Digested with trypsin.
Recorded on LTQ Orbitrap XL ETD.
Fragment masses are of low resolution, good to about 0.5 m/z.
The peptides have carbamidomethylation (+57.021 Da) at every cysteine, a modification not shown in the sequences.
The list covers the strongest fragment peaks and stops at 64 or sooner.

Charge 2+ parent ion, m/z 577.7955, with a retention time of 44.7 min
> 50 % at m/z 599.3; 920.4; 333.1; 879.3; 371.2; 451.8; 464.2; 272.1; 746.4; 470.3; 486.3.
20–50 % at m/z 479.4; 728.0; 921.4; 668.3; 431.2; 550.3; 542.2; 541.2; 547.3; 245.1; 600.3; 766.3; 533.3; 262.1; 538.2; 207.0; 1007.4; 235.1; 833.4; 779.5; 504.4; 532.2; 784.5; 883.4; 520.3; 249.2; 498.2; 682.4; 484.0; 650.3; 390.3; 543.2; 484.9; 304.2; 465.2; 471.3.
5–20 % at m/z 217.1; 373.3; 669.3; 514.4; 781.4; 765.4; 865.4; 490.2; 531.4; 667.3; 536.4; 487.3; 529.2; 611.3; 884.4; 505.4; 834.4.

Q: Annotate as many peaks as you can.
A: 207.0: a2, 217.1: b2-H2O, 235.1: b2, 272.1: y2, 304.2: b3-H2O, 371.2: y3, 470.3: y4, 471.3: y4 iso1, 538.2: b5-H2O, 599.3: y5, 600.3: y5 iso1, 667.3: b6-H2O, 746.4: y6, 766.3: b7-H2O, 784.5: b7, 833.4: y7, 834.4: y7 iso1, 865.4: b8-H2O, 883.4: b8, 884.4: b8 iso1, 920.4: y8, 921.4: y8 iso1

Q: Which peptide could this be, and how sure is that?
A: YASSFEVVPR
Certainty: secure, 99%
Alternatives: -

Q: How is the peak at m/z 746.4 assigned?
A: That's y6 at m/z 746.4, in other words the last 6 residues (FEVVPR), charge 1+.